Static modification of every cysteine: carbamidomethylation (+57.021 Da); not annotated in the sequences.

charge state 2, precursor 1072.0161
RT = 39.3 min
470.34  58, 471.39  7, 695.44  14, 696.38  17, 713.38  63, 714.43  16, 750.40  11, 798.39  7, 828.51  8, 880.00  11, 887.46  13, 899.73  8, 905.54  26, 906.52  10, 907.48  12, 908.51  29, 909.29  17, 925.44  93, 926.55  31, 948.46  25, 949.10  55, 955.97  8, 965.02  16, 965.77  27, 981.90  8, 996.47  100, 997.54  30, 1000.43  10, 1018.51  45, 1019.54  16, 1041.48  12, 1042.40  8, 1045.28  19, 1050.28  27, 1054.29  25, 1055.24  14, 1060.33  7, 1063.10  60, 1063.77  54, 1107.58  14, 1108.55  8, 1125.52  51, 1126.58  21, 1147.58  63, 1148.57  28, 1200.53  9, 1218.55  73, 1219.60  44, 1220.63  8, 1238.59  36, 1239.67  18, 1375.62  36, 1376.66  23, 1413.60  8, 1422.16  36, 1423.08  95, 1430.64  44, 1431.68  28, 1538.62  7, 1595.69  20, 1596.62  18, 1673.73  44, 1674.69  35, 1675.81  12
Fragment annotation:
* 470.34 = y4
* 713.38 = y6
* 925.44 = y8
* 996.47 = y9
* 1125.52 = y10
* 1238.59 = y11
* 1375.62 = y12
* 1538.62 = y13
* 1595.69 = y14
* 798.39 = y14²⁺
* 880.00 = y15²⁺
* 908.51 = y16²⁺
* 965.02 = y17²⁺
* 905.54 = b8
* 1018.51 = b9
* 1147.58 = b10
* 1218.55 = b11
* 1430.64 = b13
* 1673.73 = b15
* 696.38 = y6-NH3
* 907.48 = y8-H2O
* 1107.58 = y10-H2O
* 955.97 = y17-H2O²⁺
* 750.40 = b7-H2O
* 887.46 = b8-H2O
* 1200.53 = b11-H2O
* 1063.10 = precursor-H2O²⁺
* 471.39 = y4 M+1
* 714.43 = y6 M+1
* 906.52 = b8 M+1
* 926.55 = y8 M+1
* 997.54 = y9 M+1
* 1019.54 = b9 M+1
* 1108.55 = y10-H2O M+1
* 1126.58 = y10 M+1
* 1148.57 = b10 M+1
* 1219.60 = b11 M+1
* 1239.67 = y11 M+1
* 1376.66 = y12 M+1
* 1431.68 = b13 M+1
* 1596.62 = y14 M+1
* 1674.69 = b15 M+1
Candidate: TLLGYGYHLEAPDQDHASR, probability 0.99
Molecular formula: C94H139N27O31; Theoretical neutral mass: 2142.0130 Da; Precursor mass error: +2.2 ppm; Matched intensity: 72%; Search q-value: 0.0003; Protein: Ryanodine receptor 2 (Ryr2, E9Q401); Protein positions: 1056-1074; Species: Mus musculus; Order not fixed by the main ion series: T1-L2, P12-D13, Q14-D15, H16-R19

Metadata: Source organism: Mus musculus. Experimental condition: material: heart ventricle lysate; treatment: anti-RyR2 antibody. Enzymatic digestion was performed using trypsin. Instrument: LTQ Orbitrap Discovery, CID. Low-resolution MS/MS; allow 0.5 m/z on fragment masses.